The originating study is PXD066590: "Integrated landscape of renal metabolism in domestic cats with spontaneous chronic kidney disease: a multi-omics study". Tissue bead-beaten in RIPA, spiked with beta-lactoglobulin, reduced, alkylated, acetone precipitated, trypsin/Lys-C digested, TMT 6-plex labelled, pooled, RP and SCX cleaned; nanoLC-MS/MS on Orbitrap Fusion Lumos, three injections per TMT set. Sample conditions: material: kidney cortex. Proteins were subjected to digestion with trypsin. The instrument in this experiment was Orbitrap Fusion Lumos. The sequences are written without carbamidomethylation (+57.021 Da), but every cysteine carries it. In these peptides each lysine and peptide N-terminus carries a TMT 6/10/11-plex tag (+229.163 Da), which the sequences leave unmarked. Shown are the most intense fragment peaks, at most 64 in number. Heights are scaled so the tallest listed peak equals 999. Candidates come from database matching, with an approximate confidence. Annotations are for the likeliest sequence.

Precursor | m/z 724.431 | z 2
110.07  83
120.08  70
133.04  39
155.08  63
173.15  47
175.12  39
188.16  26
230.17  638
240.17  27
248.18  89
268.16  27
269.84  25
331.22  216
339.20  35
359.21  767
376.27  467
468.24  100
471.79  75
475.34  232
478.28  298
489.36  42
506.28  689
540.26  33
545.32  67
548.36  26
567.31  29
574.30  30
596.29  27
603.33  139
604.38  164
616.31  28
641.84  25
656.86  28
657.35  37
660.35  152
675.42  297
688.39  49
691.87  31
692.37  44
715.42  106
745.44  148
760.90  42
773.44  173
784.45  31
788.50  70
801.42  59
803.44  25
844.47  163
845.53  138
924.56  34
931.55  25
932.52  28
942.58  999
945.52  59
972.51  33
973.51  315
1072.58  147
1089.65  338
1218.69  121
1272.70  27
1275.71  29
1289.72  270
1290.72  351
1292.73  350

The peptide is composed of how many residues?
The peptide has 9 residues.

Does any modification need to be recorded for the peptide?
None to report.

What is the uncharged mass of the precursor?
Neutral mass: 1446.847 Da; formula: (m/z − 1.00728) × 2.

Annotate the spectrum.
120.08 (imm(F)) | 155.08 (int. PG) | 230.17 (tag ion) | 268.16 (int. PGL) | 331.22 (a1) | 339.20 (int. PGLA) | 359.21 (b1) | 376.27 (y1) | 468.24 (int. PGLAE) | 471.79 (y7++) | 475.34 (y2) | 478.28 (a2) | 506.28 (b2) | 545.32 (y8++) | 567.31 (int. PGLAEV) | 603.33 (b3) | 604.38 (y3) | 660.35 (b4) | 675.42 (y4) | 715.42 (parent-H2O++) | 745.44 (a5) | 773.44 (b5) | 788.50 (y5) | 844.47 (b6) | 845.53 (y6) | 924.56 (y7-H2O) | 942.58 (y7) | 945.52 (a7) | 973.51 (b7) | 1072.58 (b8) | 1089.65 (y8)

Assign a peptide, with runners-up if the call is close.
#1 EFPGLAEVK (0.99)

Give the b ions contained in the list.
b1, b2, b3, b4, b5, b6, b7 and b8.